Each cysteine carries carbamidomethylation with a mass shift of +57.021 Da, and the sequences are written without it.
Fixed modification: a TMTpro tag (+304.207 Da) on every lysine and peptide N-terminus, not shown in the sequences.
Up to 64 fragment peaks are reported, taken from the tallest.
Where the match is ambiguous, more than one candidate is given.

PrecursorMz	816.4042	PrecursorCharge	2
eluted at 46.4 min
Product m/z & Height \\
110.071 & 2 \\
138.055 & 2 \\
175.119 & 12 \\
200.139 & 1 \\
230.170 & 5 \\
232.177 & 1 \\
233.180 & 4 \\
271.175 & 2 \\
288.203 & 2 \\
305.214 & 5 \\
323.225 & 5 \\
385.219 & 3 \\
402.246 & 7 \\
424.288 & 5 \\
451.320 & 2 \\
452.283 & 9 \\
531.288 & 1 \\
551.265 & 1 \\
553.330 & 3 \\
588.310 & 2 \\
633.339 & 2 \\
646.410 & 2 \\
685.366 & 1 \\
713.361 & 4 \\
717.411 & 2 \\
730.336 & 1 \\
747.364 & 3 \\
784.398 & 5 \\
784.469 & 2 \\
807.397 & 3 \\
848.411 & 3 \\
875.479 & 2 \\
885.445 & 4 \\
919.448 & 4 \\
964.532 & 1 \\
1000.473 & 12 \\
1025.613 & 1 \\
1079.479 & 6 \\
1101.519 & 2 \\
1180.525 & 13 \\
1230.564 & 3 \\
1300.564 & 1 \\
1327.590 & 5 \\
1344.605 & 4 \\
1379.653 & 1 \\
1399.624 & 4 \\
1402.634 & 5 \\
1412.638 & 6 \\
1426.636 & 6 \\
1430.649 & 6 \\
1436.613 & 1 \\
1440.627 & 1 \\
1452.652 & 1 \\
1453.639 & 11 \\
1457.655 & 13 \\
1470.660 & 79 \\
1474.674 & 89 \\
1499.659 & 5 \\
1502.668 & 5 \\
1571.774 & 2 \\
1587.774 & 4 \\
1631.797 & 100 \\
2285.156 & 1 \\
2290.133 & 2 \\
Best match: FTCATDTENIR, 99%
Formula: C62[13C]7H111N17[15N]2O24S
Calculated mass: 1630.7946 Da
Explained intensity: 44%
Backbone bonds with an ion: 10 of 10
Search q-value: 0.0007
Termini: one end was not made by the enzyme
Peak annotations: 175.12 y1; 271.18 y2-NH3; 288.20 y2; 305.21 intact tag; 385.22 y3-NH3; 402.25 y3; 424.29 a1; 452.28 b1; 531.29 y4; 553.33 b2; 685.37 a3; 713.36 b3; 730.34 y6-NH3; 747.36 y6; 784.40 b4; 807.40 precursor-H2O++; 848.41 y7; 885.45 b5; 919.45 y8; 1000.47 b6; 1079.48 y9; 1101.52 b7; 1180.53 y10; 1230.56 b8; 1327.59 b9-NH3; 1344.61 b9; 1631.80 precursor

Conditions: The biological material was derived from Rattus norvegicus. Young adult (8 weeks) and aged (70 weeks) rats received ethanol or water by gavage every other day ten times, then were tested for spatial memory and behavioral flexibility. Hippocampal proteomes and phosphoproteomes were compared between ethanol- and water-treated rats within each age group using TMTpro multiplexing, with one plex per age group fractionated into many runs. Recorded for this sample: material: hippocampus; time: aged (70 weeks old at start); tmt mix: ethanol gavage and water gavage rats; fraction: 21. Proteolysis was carried out with trypsin. Spectra from Q Exactive HF.